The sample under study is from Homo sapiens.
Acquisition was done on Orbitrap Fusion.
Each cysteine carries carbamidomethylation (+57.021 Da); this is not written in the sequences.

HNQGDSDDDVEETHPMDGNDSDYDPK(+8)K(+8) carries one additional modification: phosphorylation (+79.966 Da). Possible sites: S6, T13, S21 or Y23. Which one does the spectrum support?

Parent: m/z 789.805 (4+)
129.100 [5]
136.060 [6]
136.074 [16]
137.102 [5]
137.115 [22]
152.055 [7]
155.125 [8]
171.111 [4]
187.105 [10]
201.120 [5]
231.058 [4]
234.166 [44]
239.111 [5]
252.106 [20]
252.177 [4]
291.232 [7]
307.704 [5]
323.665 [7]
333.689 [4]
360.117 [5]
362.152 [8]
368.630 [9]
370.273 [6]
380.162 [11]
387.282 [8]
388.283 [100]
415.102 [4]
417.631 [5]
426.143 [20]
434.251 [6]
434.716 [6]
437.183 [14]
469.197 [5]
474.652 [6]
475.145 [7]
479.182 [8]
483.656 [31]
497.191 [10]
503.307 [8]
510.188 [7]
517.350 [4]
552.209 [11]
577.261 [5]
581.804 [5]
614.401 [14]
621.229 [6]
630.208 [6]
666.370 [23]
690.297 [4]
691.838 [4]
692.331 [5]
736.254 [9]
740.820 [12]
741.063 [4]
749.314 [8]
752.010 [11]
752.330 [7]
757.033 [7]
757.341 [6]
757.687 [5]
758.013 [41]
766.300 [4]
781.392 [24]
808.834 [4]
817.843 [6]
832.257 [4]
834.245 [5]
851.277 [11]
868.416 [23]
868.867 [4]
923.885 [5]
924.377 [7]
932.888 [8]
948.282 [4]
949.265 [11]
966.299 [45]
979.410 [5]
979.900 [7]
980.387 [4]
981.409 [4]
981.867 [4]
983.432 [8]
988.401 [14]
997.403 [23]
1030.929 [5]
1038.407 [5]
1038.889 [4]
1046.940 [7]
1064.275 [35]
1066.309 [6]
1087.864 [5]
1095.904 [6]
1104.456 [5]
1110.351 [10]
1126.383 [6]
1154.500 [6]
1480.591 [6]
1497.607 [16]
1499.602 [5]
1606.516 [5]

S6 is the modified position, so the peptide reads HNQGDS(ph)DDDVEETHPMDGNDSDYDPK(+8)K(+8). For b8+ at 949.265, y17++ at 997.403 and b9+ at 1064.275, S6 gives a match and placement on T13 gives none. The site that agrees with y7+ at 868.416, y17++ at 997.403 and b9+ at 1064.275 is S6 and not S21. The fragment evidence, y6+ at 781.392, y7+ at 868.416 and b9+ at 1064.275, agrees with S6 but not with Y23.

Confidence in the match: 99%
Annotated peaks: Imm-Y 136.07 | y1-H2O+ 137.12 | y1+ 155.13 | internal-DD 231.06 | internal-PK(+8) 234.17 | internal-TH 239.11 | b2+ 252.11 | y2+ 291.23 | y5++ 333.69 | b3-H2O+ 362.15 | b7-H3PO4++ 368.63 | y3-H2O+ 370.27 | b3+ 380.16 | y3+ 388.28 | b8-H3PO4++ 426.14 | y7++ 434.72 | b4+ 437.18 | b9-H3PO4++ 483.66 | internal-EETH 497.19 | y4+ 503.31 | b5+ 552.21 | b6-H3PO4+ 621.23 | internal-PMDGND 630.21 | y5+ 666.37 | b7-H3PO4+ 736.25 | y13++ 749.31 | y6+ 781.39 | y14-H2O++ 808.83 | y14++ 817.84 | b8-H3PO4+ 851.28 | y7+ 868.42 | y16-H2O++ 923.89 | y16-NH3++ 924.38 | y16++ 932.89 | b8+ 949.27 | b9-H3PO4+ 966.30 | y17-H2O++ 988.40 | y17++ 997.40 | y18++ 1046.94 | b9+ 1064.28 | y19++ 1104.46 | y10+ 1154.50 | y13-NH3+ 1480.59 | y13+ 1497.61